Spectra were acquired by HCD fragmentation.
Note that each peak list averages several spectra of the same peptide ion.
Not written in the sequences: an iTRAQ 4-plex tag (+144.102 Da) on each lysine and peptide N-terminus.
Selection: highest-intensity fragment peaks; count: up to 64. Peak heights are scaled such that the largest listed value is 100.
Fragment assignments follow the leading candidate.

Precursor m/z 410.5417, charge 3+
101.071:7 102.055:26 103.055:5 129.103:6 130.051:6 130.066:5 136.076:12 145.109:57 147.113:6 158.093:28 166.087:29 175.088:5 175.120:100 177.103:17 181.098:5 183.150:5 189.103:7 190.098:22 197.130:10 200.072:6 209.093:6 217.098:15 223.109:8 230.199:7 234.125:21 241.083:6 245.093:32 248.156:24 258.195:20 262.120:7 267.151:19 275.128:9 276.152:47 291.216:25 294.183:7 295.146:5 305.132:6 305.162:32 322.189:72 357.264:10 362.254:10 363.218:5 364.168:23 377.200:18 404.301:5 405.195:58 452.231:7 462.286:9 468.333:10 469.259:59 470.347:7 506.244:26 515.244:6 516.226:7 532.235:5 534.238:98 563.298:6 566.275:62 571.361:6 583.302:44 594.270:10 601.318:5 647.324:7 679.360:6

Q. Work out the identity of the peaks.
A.
- 175.120: y1
- 322.189: y2
- 469.259: y3
- 583.302: y4
- 276.152: b1
- 405.195: b2
- 534.238: b3
- 647.324: b4
- 158.093: y1-17
- 305.162: y2-17
- 452.231: y3-17
- 566.275: y4-17
- 679.360: y5-17
- 516.226: b3-18
- 248.156: a1
- 377.200: a2
- 506.244: a3
- 234.125: internal NF-28
- 262.120: internal NF
- 267.151: internal FF-28
- 295.146: internal FF
- 102.055: immonium E
- 145.109: cleaved tag

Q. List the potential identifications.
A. MEELNFFR - 0.99

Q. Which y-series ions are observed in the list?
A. y1, y2, y3 and y4.